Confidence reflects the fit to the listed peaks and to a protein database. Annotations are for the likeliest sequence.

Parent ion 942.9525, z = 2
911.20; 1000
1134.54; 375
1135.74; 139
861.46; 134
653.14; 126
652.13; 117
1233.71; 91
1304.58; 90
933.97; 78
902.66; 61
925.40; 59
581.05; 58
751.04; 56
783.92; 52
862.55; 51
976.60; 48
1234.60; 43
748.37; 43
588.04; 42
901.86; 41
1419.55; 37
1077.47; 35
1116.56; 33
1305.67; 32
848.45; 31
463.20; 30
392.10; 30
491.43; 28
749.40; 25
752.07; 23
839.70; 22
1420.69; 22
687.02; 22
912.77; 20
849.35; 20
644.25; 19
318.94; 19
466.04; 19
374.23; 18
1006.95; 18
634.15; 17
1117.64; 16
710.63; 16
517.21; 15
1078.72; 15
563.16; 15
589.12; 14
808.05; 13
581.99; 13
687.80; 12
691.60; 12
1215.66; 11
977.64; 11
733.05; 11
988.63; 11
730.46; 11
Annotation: 748.37 (y(7)), 861.46 (y(8)), 1077.47 (y(10)), 1134.54 (y(11)), 1233.71 (y(12)), 1304.58 (y(13)), 653.14 (y(13)²⁺), 1419.55 (y(14)), 783.92 (y(15)²⁺), 848.45 (y(16)²⁺), 466.04 (b(3)), 581.05 (b(4)), 652.13 (b(5)), 1116.56 (y(11)-H2O), 634.15 (b(5)-H2O), 933.97 (p-H2O²⁺), 581.99 (b(4) isotope), 749.40 (y(7) isotope), 862.55 (y(8) isotope), 1117.64 (y(11)-H2O isotope), 1135.74 (y(11) isotope), 1234.60 (y(12) isotope), 1305.67 (y(13) isotope), 1420.69 (y(14) isotope)
Rank 1: [Acetyl]-M[Oxidation]EFDAVGTDLGSISEKK
Confidence in the match: high
Modified residues: acetylation on the N-terminus and oxidation on M1
Molecular formula: C80H129N19O31S
Calculated monoisotopic mass: 1883.8823 Da
Precursor error: +4.3 ppm
Explained intensity: 49%
Bonds covered: 9 of 16
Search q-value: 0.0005
Protein: Cyclodeaminase/cyclohydrolase family protein (fchA, A0A1F2PCK9)
Location: 1-17
Taxon: Acetobacterium wieringae
Measured neutral mass: 1883.890 Da

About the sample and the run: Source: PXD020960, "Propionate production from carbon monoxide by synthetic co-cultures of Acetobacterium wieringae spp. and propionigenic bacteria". Species in the dataset: Acetobacterium wieringae and Anaerotignum neopropionicum DSM 3847. Sample details: strain: Acetobacterium wieringae strain JM + Anaerotignum neopropionicum DSM 3847; material: cell pellet; treatment: carbon monoxide with 20 mM acetate; medium: basal medium with 1 mM formate, 0.1 g/L yeast extract, 20 mM acetate, CO/N2/CO2 (50:30:20) headspace; time: day 15; extract: SDS lysate, in-gel trypsin digest; fraction: gel slice 3. Digestion was done with trypsin. Fragmentation by CID; spectra measured on LTQ Orbitrap. Fragments were measured at unit resolution, so match them within 0.5 m/z.